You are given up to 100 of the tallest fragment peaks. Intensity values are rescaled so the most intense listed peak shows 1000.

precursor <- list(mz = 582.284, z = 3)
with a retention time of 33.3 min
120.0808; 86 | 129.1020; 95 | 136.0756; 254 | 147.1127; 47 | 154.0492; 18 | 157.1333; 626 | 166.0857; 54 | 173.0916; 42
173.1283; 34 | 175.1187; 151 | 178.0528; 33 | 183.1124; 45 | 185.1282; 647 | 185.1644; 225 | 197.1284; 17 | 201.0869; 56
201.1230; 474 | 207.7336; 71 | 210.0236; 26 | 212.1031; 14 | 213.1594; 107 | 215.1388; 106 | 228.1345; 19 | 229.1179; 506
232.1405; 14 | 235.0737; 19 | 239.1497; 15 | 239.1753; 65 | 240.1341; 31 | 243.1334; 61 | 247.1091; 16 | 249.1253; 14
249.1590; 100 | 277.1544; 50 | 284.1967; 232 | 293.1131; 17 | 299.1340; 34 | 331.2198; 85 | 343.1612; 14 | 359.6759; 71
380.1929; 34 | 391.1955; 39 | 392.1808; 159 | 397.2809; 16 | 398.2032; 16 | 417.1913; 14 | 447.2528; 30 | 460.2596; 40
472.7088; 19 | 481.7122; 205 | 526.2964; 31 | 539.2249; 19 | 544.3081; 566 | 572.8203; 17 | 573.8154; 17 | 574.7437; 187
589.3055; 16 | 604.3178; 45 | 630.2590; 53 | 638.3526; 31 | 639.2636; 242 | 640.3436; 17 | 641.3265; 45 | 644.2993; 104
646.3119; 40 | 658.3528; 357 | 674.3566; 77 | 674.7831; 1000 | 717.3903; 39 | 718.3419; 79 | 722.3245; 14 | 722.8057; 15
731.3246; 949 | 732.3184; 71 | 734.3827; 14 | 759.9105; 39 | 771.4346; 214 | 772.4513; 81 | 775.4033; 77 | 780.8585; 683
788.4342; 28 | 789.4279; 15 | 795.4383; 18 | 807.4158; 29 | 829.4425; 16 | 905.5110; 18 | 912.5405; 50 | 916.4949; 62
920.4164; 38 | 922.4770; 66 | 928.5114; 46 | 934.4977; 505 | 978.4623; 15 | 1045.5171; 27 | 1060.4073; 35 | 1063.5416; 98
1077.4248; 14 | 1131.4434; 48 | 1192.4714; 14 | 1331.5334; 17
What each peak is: 157.1333 (a2+), 173.0916 (int(AE-CO)), 175.1187 (y1+), 185.1282 (b2+), 185.1644 (int(LV-CO)), 201.0869 (int(AE)), 213.1594 (int(LV)), 284.1967 (b3+), 331.2198 (y2+), 359.6759 (y5++), 397.2809 (b4+), 417.1913 (y6++), 460.2596 (y3+), 472.7088 (y7-H2O++), 481.7122 (y7++), 539.2249 (y8++), 574.7437 (y9++), 589.3055 (y4+), 630.2590 (y10-H2O++), 639.2636 (y10++), 674.7831 (y11++), 718.3419 (y5+), 722.3245 (y12-H2O++), 722.8057 (y12-NH3++), 731.3246 (y12++), 780.8585 (y13++), 1060.4073 (y8-NH3+), 1131.4434 (y9-NH3+), 1331.5334 (y11-NH3+)
Call: ALVIAEADEDEEERR (confident, 99%)
Elemental formula: C71H117N21O30
Calculated mass: 1743.8275 Da
Cleavages seen: 13 of 14
Neutral mass: 1743.830 Da
Apparently also in the isolation window: VEYLNPGGSVK, charge 2, m/z 581.81; its peaks: 147.1127 (y1+), 229.1179 (b2+), 392.1808 (b3+), 447.2528 (y5+), 544.3081 (y6+), 658.3528 (y7+), 771.4346 (y8+), 934.4977 (y9+), 1063.5416 (y10+)

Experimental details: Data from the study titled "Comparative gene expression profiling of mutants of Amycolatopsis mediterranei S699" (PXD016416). Sample source (organism): Amycolatopsis mediterranei S699. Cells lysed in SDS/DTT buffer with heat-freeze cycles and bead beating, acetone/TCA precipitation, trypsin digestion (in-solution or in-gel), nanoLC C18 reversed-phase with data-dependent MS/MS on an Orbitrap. Sample details: material: cells. For digestion, trypsin was used. The spectra were recorded on Q Exactive.